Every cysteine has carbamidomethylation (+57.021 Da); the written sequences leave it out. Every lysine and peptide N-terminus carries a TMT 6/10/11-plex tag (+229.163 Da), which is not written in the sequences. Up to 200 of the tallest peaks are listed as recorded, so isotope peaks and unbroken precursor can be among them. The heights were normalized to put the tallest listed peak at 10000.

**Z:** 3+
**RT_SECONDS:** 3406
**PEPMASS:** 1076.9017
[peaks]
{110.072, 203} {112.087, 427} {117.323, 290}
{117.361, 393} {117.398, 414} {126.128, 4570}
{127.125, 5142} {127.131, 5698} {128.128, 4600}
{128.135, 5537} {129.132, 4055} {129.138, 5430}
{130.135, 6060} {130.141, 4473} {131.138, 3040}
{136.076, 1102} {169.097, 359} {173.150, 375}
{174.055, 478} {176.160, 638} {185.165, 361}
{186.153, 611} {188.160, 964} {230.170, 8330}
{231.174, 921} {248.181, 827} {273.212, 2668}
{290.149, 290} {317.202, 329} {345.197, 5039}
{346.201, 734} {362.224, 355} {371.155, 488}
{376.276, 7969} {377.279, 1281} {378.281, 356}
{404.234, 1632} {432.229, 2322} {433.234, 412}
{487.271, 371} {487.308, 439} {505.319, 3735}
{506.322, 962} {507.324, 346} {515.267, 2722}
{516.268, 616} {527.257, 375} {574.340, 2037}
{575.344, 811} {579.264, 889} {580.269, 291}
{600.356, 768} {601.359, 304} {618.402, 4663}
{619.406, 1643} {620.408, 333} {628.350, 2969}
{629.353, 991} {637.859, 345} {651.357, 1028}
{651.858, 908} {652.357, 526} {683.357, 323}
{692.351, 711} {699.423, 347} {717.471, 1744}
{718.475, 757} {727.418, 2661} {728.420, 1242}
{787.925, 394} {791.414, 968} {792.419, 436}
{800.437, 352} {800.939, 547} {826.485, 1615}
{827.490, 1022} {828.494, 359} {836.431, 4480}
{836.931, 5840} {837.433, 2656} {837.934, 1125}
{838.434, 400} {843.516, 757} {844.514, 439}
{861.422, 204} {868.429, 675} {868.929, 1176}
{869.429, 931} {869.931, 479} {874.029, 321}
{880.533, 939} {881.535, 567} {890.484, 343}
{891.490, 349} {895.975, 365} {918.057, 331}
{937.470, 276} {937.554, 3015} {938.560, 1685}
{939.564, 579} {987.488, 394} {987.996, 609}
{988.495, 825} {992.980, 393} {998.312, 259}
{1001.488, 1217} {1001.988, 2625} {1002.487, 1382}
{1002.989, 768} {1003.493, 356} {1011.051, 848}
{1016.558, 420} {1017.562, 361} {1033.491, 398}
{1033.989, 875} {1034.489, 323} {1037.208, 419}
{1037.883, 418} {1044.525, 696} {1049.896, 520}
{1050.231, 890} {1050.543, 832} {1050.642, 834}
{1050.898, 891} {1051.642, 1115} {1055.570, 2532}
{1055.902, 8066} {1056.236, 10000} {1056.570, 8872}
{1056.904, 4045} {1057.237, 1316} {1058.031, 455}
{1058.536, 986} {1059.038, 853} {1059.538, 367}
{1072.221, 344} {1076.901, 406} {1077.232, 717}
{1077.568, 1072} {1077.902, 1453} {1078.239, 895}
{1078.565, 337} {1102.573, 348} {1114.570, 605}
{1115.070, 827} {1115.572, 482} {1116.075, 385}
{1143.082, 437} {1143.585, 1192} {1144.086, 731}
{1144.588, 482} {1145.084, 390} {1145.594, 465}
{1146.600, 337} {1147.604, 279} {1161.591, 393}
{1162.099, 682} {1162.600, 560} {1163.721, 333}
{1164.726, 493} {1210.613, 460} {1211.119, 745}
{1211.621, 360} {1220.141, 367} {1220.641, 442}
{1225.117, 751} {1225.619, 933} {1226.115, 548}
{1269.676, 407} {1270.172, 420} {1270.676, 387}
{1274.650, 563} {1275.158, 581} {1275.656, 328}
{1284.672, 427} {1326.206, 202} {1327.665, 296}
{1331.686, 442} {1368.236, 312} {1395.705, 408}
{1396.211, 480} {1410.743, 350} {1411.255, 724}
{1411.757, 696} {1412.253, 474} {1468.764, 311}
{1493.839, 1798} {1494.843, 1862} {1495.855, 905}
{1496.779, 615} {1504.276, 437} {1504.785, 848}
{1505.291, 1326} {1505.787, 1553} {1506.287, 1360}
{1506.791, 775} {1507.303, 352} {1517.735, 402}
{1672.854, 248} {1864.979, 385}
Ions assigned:
- y1 +K, 376.276
- y2 +E, 505.319
- y3 +L, 618.402
- y4 +V, 717.471
- y5 +Y, 880.533
- y6 +G, 937.554
- y7 +L, 1050.642
- y8 +I, 1163.721
- y12, 1493.839
- b1 +D, 345.197
- b2 +S, 432.229
- b3 +M(+15.99), 579.264
- b4 +I, 692.351
- b5 +V, 791.414
- b6 +V, 890.484
- b9^2 +W(+3.99)ER, 683.357
- b13^2, 868.429
- b17^2, 1033.491
- y2-H2O, 487.308
- y19-NH3^2, 1161.591
- y20-NH3^2, 1211.119
- b3-CH4SO, 515.267
- b4-CH4SO, 628.350
- b5-CH4SO, 727.418
- b6-CH4SO, 826.485
- b7-CH4SO, 1016.558
- a1, 317.202
- a2, 404.234
- prec-CH4SO^3, 1055.570
- prec^3, 1076.901
- internal PASD, 371.155
- R-NH3 immonium, 112.087
- Y immonium, 136.076
- whole tag, 230.170
- tag reporter, 126.128
- tag reporter, 127.125
- tag reporter, 127.131
- tag reporter, 128.128
- tag reporter, 128.135
- tag reporter, 129.132
- tag reporter, 129.138
- tag reporter, 130.135
- tag reporter, 130.141
- tag reporter, 131.138
- whole tag iso1, 231.174
- b1 iso1, 346.201
- y1 iso1, 377.279
- y1 iso2, 378.281
- b2 iso1, 433.234
- y2 iso1, 506.322
- y2 iso2, 507.324
- b3-CH4SO iso1, 516.268
- b3 iso1, 580.269
- y3 iso1, 619.406
- y3 iso2, 620.408
- b4-CH4SO iso1, 629.353
- y4 iso1, 718.475
- b5-CH4SO iso1, 728.420
- b5 iso1, 792.419
- b6-CH4SO iso1, 827.490
- b6-CH4SO iso2, 828.494
- b13^2 iso1, 868.929
- b13^2 iso2, 869.429
- b13^2 iso3, 869.931
- y5 iso1, 881.535
- b6 iso1, 891.490
- y6 iso1, 938.560
- y6 iso2, 939.564
- b7-CH4SO iso1, 1017.562
- b17^2 iso1, 1033.989
- b17^2 iso2, 1034.489
- prec-CH4SO^3 iso1, 1055.902
- prec-CH4SO^3 iso2, 1056.236
- prec-CH4SO^3 iso3, 1056.570
- prec^3 iso1, 1077.232
- prec^3 iso2, 1077.568
- prec^3 iso3, 1077.902
- y19-NH3^2 iso1, 1162.099
- y19-NH3^2 iso2, 1162.600
- y20-NH3^2 iso1, 1211.621
- y12 iso1, 1494.843
- y12 iso2, 1495.855
Suggested sequence: DSM(+15.99)IVVW(+3.99)ERPASDGGSEILGYVLEK
Probability: 0.80
Competing matches: something unlisted (0.20)
Observed mass: 3227.683 Da

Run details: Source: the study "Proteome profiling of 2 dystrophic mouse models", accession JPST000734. Origin (species): Mus musculus. Sample details: strain: C57BL/6 background; material: tibialis anterior muscle; health: mixed: healthy and Duchenne muscular dystrophy models; time: 80 weeks of age; multiplexed genotypes: wild type, mdx, mdx52 (3 mice each); fraction: IEF fraction 26. Peptides were generated by digestion with trypsin. Acquired on Q Exactive with HCD.